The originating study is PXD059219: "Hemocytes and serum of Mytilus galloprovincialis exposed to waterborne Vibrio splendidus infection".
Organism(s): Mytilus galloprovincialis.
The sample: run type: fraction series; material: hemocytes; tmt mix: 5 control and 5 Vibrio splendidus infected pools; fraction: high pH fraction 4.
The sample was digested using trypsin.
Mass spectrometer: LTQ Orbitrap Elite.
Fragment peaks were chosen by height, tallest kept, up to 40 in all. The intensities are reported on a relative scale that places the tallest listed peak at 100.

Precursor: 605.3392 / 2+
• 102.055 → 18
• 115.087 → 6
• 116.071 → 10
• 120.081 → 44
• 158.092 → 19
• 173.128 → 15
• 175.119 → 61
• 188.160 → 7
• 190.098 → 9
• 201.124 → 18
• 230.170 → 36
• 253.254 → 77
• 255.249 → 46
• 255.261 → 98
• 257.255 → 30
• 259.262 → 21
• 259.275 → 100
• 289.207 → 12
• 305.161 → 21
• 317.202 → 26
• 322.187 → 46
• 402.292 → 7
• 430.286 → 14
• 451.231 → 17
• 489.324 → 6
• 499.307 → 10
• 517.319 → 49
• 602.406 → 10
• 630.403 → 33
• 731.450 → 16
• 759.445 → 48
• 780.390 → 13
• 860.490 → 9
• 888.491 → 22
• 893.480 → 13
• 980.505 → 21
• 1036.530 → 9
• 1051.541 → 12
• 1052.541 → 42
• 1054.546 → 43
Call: (tmt)-SLSLEEFR
How sure: very strong, 99%
Mods: a TMT 6/10/11-plex tag on the N-terminus
Chemical formula: C51[13C]4H89N12[15N]O17
Monoisotopic mass: 1208.6604 Da
Matched intensity: 52%
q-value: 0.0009
Measured neutral mass: 1208.664 Da
Stretches of unproven order: none
Annotated peaks: {"175.119": "y1", "322.187": "y2", "451.231": "y3", "780.390": "y6", "893.480": "y7", "317.202": "b1", "430.286": "b2", "517.319": "b3", "630.403": "b4", "759.445": "b5", "888.491": "b6", "158.092": "y1-NH3", "305.161": "y2-NH3", "499.307": "b3-H2O", "289.207": "a1", "402.292": "a2", "489.324": "a3", "602.406": "a4", "731.450": "a5", "860.490": "a6", "173.128": "int LS-CO", "201.124": "int LS", "102.055": "Imm-E", "120.081": "Imm-F", "230.170": "cleaved tag"}